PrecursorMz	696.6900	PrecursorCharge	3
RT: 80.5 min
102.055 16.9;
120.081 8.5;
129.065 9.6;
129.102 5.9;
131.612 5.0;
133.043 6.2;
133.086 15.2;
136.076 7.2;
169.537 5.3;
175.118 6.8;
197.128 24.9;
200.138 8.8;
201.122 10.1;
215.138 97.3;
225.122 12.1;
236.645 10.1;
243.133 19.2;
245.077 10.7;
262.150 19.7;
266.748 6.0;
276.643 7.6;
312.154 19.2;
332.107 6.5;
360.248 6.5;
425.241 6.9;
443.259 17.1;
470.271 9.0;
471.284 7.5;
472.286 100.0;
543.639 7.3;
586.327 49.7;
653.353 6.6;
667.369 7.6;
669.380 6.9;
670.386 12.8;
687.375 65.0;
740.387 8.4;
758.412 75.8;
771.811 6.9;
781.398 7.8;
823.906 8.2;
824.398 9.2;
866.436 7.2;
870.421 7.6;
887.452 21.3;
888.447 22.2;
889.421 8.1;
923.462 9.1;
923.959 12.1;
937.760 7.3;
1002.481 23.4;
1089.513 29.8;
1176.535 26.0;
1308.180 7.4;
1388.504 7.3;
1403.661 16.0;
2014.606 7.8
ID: EISLK(gg)NLSSDEATNPISR (prob. 0.99)
Modifications: a diglycine remnant of ubiquitin on K5; Error: -0.6 ppm; Share of listed intensity explained: 73%; Bonds covered: 12 of 17; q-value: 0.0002; Source protein: FMR1-interacting protein NUFIP2 (NUFIP2, Q7Z417); Taxon: Homo sapiens; Precursor neutral mass: 2087.048 Da; Order taken from the database: E1-I2, S3-K5, N6-L7, P15-I16
Fragment ions: 102.055 a1; 175.118 y1; 201.122 internal IS; 215.138 a2; 225.122 b2-H2O; 236.645 y4++; 243.133 b2; 245.077 internal DE; 262.150 y2; 312.154 b3-H2O; 332.107 internal SDE; 425.241 b4-H2O; 443.259 internal SLK(gg); 470.271 internal LK(gg)N; 472.286 y4; 586.327 y5; 667.369 b5-H2O; 687.375 y6; 758.412 y7; 870.421 y8-NH3; 887.452 y8; 923.462 y16++; 923.959 y16++ M+1; 1002.481 y9; 1089.513 y10; 1176.535 y11; 1403.661 y13

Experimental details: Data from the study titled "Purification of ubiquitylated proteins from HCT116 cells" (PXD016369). Source organism: Homo sapiens. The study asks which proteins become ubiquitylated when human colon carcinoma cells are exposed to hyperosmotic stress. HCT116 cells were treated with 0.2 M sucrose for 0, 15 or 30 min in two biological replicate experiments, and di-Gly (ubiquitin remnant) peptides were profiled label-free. Sample details: strain: HCT116; material: cells; health: colon carcinoma; treatment: untreated; dose: 0 M; time: 0 min; extract: di-Gly peptide enrichment of TUBE-captured ubiquitylated proteins. Enzyme used for proteolysis: trypsin. Acquisition was done on Q Exactive.